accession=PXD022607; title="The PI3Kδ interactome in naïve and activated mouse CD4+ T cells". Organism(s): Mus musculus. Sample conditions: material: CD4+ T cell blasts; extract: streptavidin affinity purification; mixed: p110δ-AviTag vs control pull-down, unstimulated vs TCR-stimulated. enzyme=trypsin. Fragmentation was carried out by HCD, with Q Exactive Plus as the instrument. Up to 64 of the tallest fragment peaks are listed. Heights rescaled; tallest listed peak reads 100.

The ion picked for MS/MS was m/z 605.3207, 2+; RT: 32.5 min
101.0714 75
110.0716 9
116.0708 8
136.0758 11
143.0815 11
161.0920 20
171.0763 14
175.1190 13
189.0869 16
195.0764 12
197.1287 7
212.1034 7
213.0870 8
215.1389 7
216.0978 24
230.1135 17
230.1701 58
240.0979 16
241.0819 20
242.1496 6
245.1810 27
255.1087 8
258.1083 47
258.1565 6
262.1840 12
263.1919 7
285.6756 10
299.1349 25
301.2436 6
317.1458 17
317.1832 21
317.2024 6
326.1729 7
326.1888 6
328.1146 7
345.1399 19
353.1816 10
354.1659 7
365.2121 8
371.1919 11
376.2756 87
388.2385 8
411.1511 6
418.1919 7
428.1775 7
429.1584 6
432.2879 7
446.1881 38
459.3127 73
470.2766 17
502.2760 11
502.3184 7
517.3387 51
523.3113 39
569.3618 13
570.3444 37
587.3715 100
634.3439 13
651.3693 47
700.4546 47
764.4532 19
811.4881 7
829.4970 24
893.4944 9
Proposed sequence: TSQEIQM(+15.99)K(+229.16) (confidence 0.50) or TSQELQM(+15.99)K(+229.16) (confidence 0.50)
Mass alone cannot separate the I and L versions.
Precursor neutral mass: 1208.627 Da
Annotated peaks (top candidate): Imm-Q at 101.0714 | a2 at 161.0920 | b2-H2O at 171.0763 | b2 at 189.0869 | intact tag at 230.1701 | b3-H2O at 299.1349 | b3 at 317.1458 | SQE internal at 345.1399 | QEI-H2O internal at 353.1816 | QEI internal at 371.1919 | y1 at 376.2756 | a4 at 418.1919 | b4-H2O at 428.1775 | b4-NH3 at 429.1584 | b4 at 446.1881 | y2-CH4SO at 459.3127 | y6-H2O^2 at 502.2760 | y2 at 523.3113 | y3-CH4SO at 587.3715 | y3-NH3 at 634.3439 | y3 at 651.3693 | y4-CH4SO at 700.4546 | y4 at 764.4532 | y5-CH4SO at 829.4970 | y5 at 893.4944